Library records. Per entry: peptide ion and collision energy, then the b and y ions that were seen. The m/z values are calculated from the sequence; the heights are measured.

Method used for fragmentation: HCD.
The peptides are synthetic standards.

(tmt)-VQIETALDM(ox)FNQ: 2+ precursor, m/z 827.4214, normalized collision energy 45
147.08 140 y1
261.12 70 y2
329.24 490 b1
457.30 999 b2
570.38 430 b3
699.42 579 b4
800.47 380 b5
871.51 240 b6
984.59 40 b7
1099.62 110 b8

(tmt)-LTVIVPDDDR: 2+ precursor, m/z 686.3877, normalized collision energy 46
175.12 999 y1
290.15 799 y2
343.25 410 b1
405.17 280 y3
444.30 619 b2
520.20 30 y4
543.37 549 b3
617.25 140 y5
656.45 230 b4
716.32 40 y6
755.52 30 b5
829.41 30 y7
928.47 20 y8
1029.52 40 y9

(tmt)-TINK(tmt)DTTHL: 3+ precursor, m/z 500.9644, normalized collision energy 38
132.10 40 y1
269.16 500 y2
331.22 100 b1
370.21 40 y3
444.30 120 b2
458.31 170 b4^2+
471.26 40 y4
515.82 999 b5^2+
529.30 20 y7^2+
558.34 50 b3
566.34 639 b6^2+
616.87 999 b7^2+
685.40 30 b8^2+
1057.58 20 y7

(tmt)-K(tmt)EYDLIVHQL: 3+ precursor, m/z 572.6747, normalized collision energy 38
132.10 30 y1
260.16 50 y2
358.74 40 b2^2+
397.22 70 y3
440.27 10 b3^2+
497.78 659 b4^2+
554.33 789 b5^2+
610.87 999 b6^2+
660.40 559 b7^2+
728.93 30 b8^2+
994.56 30 b4
1107.65 40 b5
1220.73 50 b6
1319.80 40 b7

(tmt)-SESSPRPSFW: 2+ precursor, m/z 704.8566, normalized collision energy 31
205.10 230 y1
317.20 218 b1
352.17 320 y2
437.24 999 b6^2+
446.24 512 b2
485.76 51 b7^2+
529.28 179 b8^2+
533.28 256 b3
536.25 538 y4
602.81 423 b9^2+
620.31 960 b4
717.36 51 b5
789.40 423 y6
873.46 269 b6
876.44 230 y7
963.47 743 y8
1092.51 333 y9

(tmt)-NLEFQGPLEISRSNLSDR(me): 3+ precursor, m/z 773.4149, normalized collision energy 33
189.13 999 y1
304.16 20 y2
344.21 210 b1
391.19 30 y3
457.30 130 b2
474.75 20 y8^2+
504.28 30 y4
531.29 270 y9^2+
586.34 260 b3
595.81 20 y10^2+
618.32 20 y5
700.88 50 y12^2+
705.35 90 y6
733.41 110 b4
793.42 60 y14^2+
807.45 70 b12^2+
850.96 10 b13^2+
861.47 140 b5
866.95 180 y15^2+
907.98 30 b14^2+
918.49 140 b6
931.47 200 y16^2+
964.53 30 b15^2+
988.02 80 y17^2+
1008.04 20 b16^2+
1065.56 490 b17^2+
1128.63 10 b8
1257.67 50 b9

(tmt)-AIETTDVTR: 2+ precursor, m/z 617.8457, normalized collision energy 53
175.12 999 y1
276.17 180 y2
301.21 859 b1
375.24 599 y3
414.29 529 b2
490.26 50 y4
543.33 440 b3
591.31 20 y5
644.38 110 b4
692.36 40 y6
745.43 30 b5
821.40 20 y7
860.46 160 b6
934.48 10 y8

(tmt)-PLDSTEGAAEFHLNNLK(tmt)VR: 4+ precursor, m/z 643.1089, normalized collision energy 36
175.12 899 y1
408.26 300 y8^3+
440.31 300 b2
457.28 100 y9^3+
486.81 200 y6^2+
500.29 200 y10^3+
523.97 200 y11^3+
543.35 799 y7^2+
555.33 799 b3
566.66 200 y13^3+
611.88 999 y8^2+
672.37 100 y16^3+
685.42 899 y9^2+
743.41 699 b5
749.94 799 y10^2+
785.46 899 y11^2+
820.98 200 y12^2+
849.49 899 y13^2+
872.46 300 b6
914.01 300 y14^2+
929.48 599 b7
1000.51 300 b8
1085.70 200 y7
1200.59 100 b10